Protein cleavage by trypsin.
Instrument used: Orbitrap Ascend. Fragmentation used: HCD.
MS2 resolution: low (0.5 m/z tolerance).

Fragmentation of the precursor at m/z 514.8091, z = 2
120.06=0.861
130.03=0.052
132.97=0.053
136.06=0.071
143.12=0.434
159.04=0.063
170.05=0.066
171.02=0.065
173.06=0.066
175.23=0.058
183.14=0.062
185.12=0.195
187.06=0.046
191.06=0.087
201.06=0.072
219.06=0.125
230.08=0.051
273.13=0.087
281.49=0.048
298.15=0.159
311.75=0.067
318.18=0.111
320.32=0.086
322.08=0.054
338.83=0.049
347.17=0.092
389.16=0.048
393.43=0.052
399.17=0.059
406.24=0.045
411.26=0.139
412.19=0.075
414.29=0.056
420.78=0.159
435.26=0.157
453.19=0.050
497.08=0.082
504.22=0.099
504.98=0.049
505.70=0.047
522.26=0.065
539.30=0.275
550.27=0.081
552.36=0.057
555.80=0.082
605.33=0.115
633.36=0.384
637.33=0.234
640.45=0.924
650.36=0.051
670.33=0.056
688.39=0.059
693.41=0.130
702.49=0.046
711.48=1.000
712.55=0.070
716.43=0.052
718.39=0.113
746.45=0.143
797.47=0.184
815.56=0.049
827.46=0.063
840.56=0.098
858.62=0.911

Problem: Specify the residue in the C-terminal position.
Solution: It is arginine (R).

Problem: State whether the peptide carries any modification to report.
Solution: Yes - a heavy SILAC label on R9.

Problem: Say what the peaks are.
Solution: 711.48 y6, 640.45 y5, 858.62 y7, 120.06 imm(F), 143.12 a2, 539.30 y4, 185.12 y1, 420.78 y7-H2O 2+, 298.15 y2, 411.26 y3, 693.41 y6-H2O, 318.18 b3, 840.56 y7-H2O, 347.17 y6-H2O 2+, 712.55 y6 isotope, 522.26 y4-NH3, 827.46 b8-NH3, 389.16 b4

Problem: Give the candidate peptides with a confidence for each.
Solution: GLFATQLIR[Label:13C(6)15N(4)]
Chance of being right: 99%

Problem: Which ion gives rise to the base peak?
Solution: The peak at m/z 711.48 is y6: the last 6 residues (ATQLIR), charge 1+.